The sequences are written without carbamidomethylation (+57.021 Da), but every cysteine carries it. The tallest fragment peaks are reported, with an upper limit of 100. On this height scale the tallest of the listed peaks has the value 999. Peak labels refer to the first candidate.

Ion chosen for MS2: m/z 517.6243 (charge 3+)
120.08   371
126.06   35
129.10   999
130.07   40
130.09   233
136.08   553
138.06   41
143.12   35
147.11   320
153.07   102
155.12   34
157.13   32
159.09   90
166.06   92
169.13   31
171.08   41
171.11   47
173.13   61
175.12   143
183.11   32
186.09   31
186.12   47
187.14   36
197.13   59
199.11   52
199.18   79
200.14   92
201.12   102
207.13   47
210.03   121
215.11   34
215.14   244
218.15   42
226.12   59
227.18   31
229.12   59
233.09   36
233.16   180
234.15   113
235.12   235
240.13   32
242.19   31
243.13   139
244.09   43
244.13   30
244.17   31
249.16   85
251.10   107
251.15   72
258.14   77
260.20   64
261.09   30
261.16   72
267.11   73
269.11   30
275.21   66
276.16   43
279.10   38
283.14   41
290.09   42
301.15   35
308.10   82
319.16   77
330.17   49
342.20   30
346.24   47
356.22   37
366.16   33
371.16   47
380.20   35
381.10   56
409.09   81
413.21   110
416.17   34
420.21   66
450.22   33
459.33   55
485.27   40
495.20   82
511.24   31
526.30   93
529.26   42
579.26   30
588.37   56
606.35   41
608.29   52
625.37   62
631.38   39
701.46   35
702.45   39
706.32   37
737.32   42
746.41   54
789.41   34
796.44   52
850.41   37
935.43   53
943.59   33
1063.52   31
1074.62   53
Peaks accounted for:
147.11 → y1
275.21 → y2
346.24 → y3
459.33 → y4
588.37 → y5
701.46 → y6
943.59 → y8
1074.62 → y9
606.35 → y10^2
243.13 → b2
608.29 → b5
737.32 → b6
850.41 → b7
129.10 → y1-H2O
130.09 → y1-NH3
215.14 → a2
Proposed peptide: IEPHMEIIELAKK
Conf.: confident
Elemental formula: C70H119N17O20S; Error: -1.8 ppm; Share of listed intensity explained: 30%; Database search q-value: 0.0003; Organism: Treponema denticola; Measured neutral mass: 1549.851 Da

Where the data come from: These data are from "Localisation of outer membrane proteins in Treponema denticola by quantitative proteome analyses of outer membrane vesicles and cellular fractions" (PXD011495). The sample originates from Treponema denticola ATCC 35405. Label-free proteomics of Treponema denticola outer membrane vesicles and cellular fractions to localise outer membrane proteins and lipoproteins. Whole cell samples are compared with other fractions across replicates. Sample conditions: strain: ATCC 35405. The proteins underwent trypsin digestion. The instrument was Q Exactive.